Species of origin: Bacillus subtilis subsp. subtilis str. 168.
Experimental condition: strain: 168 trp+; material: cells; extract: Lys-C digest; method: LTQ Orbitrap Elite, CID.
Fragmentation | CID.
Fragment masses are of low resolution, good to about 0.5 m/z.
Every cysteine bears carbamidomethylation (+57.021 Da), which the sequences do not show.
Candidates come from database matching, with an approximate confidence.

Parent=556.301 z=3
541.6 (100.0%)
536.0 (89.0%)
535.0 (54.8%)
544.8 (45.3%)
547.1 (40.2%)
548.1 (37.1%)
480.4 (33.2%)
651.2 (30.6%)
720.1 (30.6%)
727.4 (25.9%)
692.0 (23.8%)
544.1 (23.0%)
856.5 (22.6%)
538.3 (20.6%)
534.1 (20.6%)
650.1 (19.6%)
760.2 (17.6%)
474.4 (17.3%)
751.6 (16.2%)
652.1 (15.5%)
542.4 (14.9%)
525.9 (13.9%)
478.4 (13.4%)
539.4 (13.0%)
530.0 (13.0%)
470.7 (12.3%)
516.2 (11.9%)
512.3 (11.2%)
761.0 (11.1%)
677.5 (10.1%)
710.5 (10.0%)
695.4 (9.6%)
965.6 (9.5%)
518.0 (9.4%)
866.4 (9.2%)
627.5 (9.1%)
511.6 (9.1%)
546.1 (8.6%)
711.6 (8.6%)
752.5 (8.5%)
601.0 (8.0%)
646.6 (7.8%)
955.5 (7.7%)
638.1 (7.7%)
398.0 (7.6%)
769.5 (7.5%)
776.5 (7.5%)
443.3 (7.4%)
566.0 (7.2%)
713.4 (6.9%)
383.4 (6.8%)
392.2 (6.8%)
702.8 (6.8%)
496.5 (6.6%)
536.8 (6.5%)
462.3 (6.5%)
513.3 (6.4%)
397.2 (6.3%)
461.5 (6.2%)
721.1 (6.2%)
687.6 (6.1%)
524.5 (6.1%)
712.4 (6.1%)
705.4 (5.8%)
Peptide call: QLREANVEFK[Carbamyl]VYK
Reliability: favoured, 75%
Runners-up: QLREANVEFKVYK[Carbamyl] (outside chance, 10%); anything else (outside chance, 15%)
Positional isomers that this scan does not fully resolve.
Neutral mass: 1665.881 Da
Fragment assignments under the best match: 727.4 [y(5)], 856.5 [y(6)], 478.4 [y(7) 2+], 470.7 [b(8) 2+], 955.5 [y(7)], 713.4 [y(11) 2+], 392.2 [y(3)-NH3], 712.4 [b(6)]